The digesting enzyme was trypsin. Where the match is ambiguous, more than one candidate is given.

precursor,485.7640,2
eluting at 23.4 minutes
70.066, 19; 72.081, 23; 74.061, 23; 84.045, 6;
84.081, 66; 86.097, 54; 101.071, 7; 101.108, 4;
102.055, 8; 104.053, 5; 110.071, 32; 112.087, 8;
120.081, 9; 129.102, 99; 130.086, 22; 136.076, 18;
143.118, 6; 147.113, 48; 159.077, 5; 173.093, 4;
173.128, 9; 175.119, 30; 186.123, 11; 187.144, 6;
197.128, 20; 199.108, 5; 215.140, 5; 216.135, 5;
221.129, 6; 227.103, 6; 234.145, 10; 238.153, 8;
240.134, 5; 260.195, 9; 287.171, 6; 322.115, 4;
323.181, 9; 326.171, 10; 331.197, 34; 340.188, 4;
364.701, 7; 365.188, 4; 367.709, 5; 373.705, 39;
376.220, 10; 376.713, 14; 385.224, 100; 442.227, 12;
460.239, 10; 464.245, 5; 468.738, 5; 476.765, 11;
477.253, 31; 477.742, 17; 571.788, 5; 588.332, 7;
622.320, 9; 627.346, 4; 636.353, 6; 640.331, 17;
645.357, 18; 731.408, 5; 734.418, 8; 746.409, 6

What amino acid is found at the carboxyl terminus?
K = lysine.

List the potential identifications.
  [Gln->pyro-Glu]-QLTGKEPSK | almost certain

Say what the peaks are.
y1-H2O: 129.102
immonium K-NH3: 84.081
immonium L/I: 86.097
y1: 147.113
y7 2+: 373.705
y3: 331.197
precursor-NH3 2+: 477.253
immonium T: 74.061
y1-NH3: 130.086
a2: 197.128
immonium P: 70.066
y6: 645.357
b6: 640.331
y4-H2O: 442.227
precursor-H2O 2+: 476.765
internal GK: 186.123
y2: 234.145
y4: 460.239
b3: 326.171
y6 2+: 323.181
b6-H2O: 622.320
immonium E: 102.055
y5: 588.332
immonium Q: 101.071
y7-H2O 2+: 364.701
a1: 84.045
y7: 746.409
internal TGK: 287.171
internal EP: 227.103
internal LT-CO: 187.144
y2-H2O: 216.135
internal TG: 159.077
internal EP-CO: 199.108
internal LT: 215.140
y6-H2O: 627.346
immonium K: 101.108